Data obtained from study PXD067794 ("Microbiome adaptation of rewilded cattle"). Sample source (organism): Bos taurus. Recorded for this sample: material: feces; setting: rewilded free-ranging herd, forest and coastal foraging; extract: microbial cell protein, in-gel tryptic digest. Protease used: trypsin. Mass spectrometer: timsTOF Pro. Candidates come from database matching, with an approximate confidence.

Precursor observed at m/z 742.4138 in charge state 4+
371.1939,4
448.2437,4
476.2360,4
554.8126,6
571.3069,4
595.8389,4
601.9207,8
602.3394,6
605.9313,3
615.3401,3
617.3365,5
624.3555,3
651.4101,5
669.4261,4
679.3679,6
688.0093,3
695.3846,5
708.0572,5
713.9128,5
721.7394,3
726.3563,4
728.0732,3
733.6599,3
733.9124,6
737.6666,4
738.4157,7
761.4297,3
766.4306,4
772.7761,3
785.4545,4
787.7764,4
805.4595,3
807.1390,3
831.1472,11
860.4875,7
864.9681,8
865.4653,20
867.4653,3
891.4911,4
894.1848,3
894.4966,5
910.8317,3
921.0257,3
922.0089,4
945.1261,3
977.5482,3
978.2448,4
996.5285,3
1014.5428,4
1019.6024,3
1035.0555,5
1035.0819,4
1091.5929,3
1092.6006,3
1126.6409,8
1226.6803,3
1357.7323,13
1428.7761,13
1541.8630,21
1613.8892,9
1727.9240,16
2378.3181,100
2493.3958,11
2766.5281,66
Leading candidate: SISTSLPVLDLIDAIAPNAVRQEM(+15.99)IKR
ID confidence: fairly high
Formula: C129H224N36O41S | Theoretical neutral mass: 2965.6270 Da | Bonds covered: 11 of 26 | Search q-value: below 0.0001 | Protein's organism: Bos taurus | Residues whose order the peaks leave open: S1-I2, S3-S5, P7-V8, D13-A14, P17-R27
Fragment annotation: b4-H2O 371.1939 | a5 448.2437 | b5 476.2360 | b6-H2O 571.3069 | internal PVLDLI 651.4101 | y11²⁺ 679.3679 | y19³⁺ 728.0732 | b8 785.4545 | y22³⁺ 831.1472 | y17²⁺ 977.5482 | y18²⁺ 1035.0555 | y19²⁺ 1091.5929 | b11 1126.6409 | y11 1357.7323 | y12 1428.7761 | y13 1541.8630 | y15 1727.9240 | y21 2378.3181 | y25 2766.5281